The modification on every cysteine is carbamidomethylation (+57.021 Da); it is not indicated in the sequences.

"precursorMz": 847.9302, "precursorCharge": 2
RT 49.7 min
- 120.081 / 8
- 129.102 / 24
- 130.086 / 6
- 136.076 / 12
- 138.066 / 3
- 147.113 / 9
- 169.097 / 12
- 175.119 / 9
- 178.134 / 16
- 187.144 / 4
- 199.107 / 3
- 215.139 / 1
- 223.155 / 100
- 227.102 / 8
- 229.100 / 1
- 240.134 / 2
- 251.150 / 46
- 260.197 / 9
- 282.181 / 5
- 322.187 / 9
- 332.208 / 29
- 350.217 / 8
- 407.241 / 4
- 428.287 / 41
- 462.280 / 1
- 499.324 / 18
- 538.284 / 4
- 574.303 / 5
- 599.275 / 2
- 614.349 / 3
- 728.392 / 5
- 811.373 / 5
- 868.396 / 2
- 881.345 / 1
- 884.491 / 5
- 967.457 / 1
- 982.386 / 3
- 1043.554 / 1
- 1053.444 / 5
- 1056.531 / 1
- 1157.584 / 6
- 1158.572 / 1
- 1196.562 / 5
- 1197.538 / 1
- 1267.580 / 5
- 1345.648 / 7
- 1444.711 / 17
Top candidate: HIVGMTGDGVNDAPALK
Probability correct: 99%
Other possibilities: none in contention
Mods: none; Molecular formula: C72H119N21O24S; Theoretical neutral mass: 1693.8458 Da; Precursor error: +0.1 ppm; Share of listed intensity explained: 79%; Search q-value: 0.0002; Neutral mass: 1693.846 Da; Residues the ladder does not order: H1-I2, G7-D8, P14-A15
Fragment matches:
y1-H2O	129.102
y1-NH3	130.086
y1	147.113
int. AP	169.097
a2	223.155
int. APA	240.134
b2	251.150
y2	260.197
int. PAL	282.181
b3-H2O	332.208
b3	350.217
b4	407.241
y4	428.287
y5	499.324
b5	538.284
y6	614.349
y7	728.392
b8	811.373
b9	868.396
y9	884.491
b10	967.457
y11	1056.531
y12	1157.584
b13	1267.580
y14	1345.648
y15	1444.711

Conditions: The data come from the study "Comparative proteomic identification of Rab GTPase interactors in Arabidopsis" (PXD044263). Source organism: Arabidopsis thaliana. Sample details: strain: Col-0; material: roots; treatment: naphthyl acetic acid; dose: 5 µM; time: 3 days after treatment (17 days growth); medium: 0.3x Murashige and Skoog, 1% sucrose, liquid; extract: anti-GFP co-immunoprecipitation of crosslinked microsomes. Protease: trypsin. MS/MS acquired on Q Exactive.